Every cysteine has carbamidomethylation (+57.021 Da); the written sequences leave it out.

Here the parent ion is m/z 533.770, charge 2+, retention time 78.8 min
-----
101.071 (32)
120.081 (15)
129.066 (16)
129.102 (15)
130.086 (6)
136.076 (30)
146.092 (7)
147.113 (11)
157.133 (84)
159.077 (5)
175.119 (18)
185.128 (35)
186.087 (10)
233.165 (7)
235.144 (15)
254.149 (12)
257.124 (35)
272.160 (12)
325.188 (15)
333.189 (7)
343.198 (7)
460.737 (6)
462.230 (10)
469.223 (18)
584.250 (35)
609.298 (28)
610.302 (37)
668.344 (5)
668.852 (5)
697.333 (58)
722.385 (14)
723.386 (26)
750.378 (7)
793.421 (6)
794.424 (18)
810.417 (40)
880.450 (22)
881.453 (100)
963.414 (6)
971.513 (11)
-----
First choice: AGQLLDYMR
Confidence: 0.99
Modified residues: none
Chemical formula: C46H75N13O14S
Calculated monoisotopic mass: 1065.5277 Da
Precursor neutral mass: 1065.525 Da
Stretches of unproven order: A1-G2, Y7-M8
Fragment assignments:
175.119	y1
469.223	y3
584.250	y4
697.333	y5
810.417	y6
129.066	b2
257.124	b3
460.737	y7-H2O++
101.071	a2
136.076	immonium Y
Probable co-eluting peptide: AISALFETGR, 2+, precursor 532.79. Ions: b2 185.128, b3 272.160, y3 333.189, b4 343.198, y4 462.230, y5 609.298, y6 722.385, y7 793.421, y8 880.450

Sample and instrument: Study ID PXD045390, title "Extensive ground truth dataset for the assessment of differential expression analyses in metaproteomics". Digested with trypsin. These are HCD spectra acquired on Orbitrap Exploris 480.